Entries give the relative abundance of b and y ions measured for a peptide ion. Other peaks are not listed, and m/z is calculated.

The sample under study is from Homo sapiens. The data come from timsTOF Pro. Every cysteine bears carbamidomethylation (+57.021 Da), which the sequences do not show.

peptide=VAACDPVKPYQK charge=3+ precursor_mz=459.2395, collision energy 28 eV
430.255 (Intensität 7270) [y7^2]
535.287 (Intensität 9243) [y4]
567.784 (Intensität 8181) [y9^2]
663.382 (Intensität 4469) [y5]
713.329 (Intensität 4394) [b7]
762.451 (Intensität 6058) [y6]
859.504 (Intensität 9999) [y7]
974.531 (Intensität 3029) [y8]

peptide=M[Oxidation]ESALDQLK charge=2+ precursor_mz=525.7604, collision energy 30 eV
260.197 (Intensität 5024) [y2]
388.255 (Intensität 7114) [y3]
503.282 (Intensität 8705) [y4]
548.238 (Intensität 4477) [b5]
616.366 (Intensität 9999) [y5]
663.265 (Intensität 3235) [b6]
687.404 (Intensität 4030) [y6]
774.436 (Intensität 6718) [y7]
791.324 (Intensität 3034) [b7]
903.478 (Intensität 4775) [y8]

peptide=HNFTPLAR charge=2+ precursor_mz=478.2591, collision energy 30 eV
252.109 (Intensität 3552) [b2]
399.178 (Intensität 6620) [b3]
456.293 (Intensität 5703) [y4]
500.225 (Intensität 4296) [b4]
557.341 (Intensität 1748) [y5]
704.409 (Intensität 9999) [y6]
710.362 (Intensität 2778) [b6]
818.452 (Intensität 9169) [y7]